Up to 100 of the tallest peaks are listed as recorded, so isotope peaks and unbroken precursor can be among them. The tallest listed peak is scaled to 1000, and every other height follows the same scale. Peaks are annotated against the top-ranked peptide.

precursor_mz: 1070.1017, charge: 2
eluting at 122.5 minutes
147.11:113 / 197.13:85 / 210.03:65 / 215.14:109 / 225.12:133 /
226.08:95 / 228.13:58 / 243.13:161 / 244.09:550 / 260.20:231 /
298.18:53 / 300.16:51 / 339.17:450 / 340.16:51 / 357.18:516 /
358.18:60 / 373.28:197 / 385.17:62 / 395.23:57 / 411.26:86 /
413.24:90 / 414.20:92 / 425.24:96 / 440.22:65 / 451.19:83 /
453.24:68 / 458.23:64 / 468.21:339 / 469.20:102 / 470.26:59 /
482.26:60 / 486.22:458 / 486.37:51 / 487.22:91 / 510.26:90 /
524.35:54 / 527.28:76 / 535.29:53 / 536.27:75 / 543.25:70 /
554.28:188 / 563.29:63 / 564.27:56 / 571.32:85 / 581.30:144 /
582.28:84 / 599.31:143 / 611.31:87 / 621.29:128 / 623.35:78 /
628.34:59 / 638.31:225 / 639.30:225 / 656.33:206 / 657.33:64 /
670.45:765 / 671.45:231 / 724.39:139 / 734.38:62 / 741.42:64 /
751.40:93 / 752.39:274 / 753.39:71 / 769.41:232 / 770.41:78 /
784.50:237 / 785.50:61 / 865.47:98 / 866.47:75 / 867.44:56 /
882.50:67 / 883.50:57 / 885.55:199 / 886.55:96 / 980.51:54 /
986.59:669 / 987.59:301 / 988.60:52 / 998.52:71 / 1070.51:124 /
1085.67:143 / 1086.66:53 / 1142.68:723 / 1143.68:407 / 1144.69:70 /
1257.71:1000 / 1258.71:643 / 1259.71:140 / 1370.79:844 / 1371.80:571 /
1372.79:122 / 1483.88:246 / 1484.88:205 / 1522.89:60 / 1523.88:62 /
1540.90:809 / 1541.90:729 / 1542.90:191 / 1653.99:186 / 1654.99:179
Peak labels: y1 147.11; a2 215.14; b2-H2O 225.12; internal NE-H2O 226.08; internal LN 228.13; b2 243.13; internal NE 244.09; y2 260.20; internal PSL 298.18; internal ELG 300.16; b3-H2O 339.17; b3 357.18; b3 isotope 358.18; y3 373.28; internal PSLI 411.26; internal ELGL 413.24; internal NELG 414.20; a4 458.23; b4-H2O 468.21; internal LNEL 470.26; b4 486.22; y4 486.37; b4 isotope 487.22; internal PSLIL 524.35; b5-H2O 581.30; b5-NH3 582.28; b5 599.31; a6 628.34; b6-H2O 638.31; b6-NH3 639.30; b6 656.33; b6 isotope 657.33; y6 670.45; y6 isotope 671.45; a7 741.42; b7-H2O 751.40; b7-NH3 752.39; b7-NH3 isotope 753.39; b7 769.41; b7 isotope 770.41; y7 784.50; y7 isotope 785.50; b8-NH3 865.47; b8-NH3 isotope 866.47; b8 882.50; b8 isotope 883.50; y9 986.59; y9 isotope 987.59; y9 2nd isotope 988.60; y10 1085.67; y10 isotope 1086.66; y11 1142.68; y11 isotope 1143.68; y11 2nd isotope 1144.69; y12 1257.71; y12 isotope 1258.71; y12 2nd isotope 1259.71; y13 1370.79; y13 isotope 1371.80; y13 2nd isotope 1372.79; y14 1483.88; y14 isotope 1484.88; y15-H2O 1522.89; y15-NH3 1523.88; y15 1540.90; y15 isotope 1541.90; y15 2nd isotope 1542.90; y16 1653.99; y16 isotope 1654.99
What it could be:
* ELNELGLLDGVTTNPSLILK (confident)
Chemical formula: C95H163N23O32
Monoisotopic mass: 2138.1835 Da
Mass error: +2.5 ppm
Share of listed intensity explained: 86%
Bonds covered: 16 of 19

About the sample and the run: Digestion: trypsin. Which instrument? Q Exactive.